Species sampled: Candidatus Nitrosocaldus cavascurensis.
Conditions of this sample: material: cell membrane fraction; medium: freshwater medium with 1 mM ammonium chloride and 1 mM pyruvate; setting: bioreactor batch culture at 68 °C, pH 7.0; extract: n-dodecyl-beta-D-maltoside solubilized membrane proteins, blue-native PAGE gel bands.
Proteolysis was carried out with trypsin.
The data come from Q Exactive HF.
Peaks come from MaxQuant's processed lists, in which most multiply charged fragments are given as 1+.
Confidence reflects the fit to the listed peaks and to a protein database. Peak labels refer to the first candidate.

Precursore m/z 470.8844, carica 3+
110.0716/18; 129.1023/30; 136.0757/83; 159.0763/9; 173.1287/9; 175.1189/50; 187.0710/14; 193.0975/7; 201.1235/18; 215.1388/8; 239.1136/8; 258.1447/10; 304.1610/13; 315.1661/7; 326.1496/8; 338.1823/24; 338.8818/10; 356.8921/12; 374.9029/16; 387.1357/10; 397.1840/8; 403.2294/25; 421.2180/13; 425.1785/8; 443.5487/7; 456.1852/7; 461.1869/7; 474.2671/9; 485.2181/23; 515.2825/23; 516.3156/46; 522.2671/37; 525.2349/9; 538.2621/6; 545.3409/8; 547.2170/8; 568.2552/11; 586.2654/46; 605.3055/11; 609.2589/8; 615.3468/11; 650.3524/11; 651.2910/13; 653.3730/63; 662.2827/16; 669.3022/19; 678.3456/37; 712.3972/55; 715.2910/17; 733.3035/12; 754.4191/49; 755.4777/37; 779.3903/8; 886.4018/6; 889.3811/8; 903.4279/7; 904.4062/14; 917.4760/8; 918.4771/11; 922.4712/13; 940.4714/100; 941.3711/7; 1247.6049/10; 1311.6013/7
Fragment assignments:
| m/z | ion |
|---|---|
| 175.12 | y1 +R |
| 338.18 | y2 +Y |
| 485.22 | y3 +M(ox) |
| 586.27 | y4 +T |
| 733.30 | y5 +M(ox) |
| 258.14 | b2 +KE |
| 515.28 | b5 +SIG |
| 678.35 | b6 +Y |
| 421.22 | y3-CH4SO |
| 522.27 | y4-CH4SO |
| 568.26 | y4-H2O |
| 669.30 | y5-CH4SO |
| 715.29 | y5-H2O |
| 889.38 | y7-CH4SO |
| 650.35 | a6 |
| 136.08 | imm(Y) |
First choice: KESIGYM(ox)TM(ox)YR, 0.99
Modified residues: oxidation on M7 and oxidation on M9; Molecular formula: C60H95N15O20S2; Precursor error: -0.4 ppm; Intensity explained: 35%; Bond coverage: 7 of 10; Protein: Uncharacterized protein (NCAV_0096, A0A2K5ANS5); Protein positions: 117-127; Neutral mass: 1409.631 Da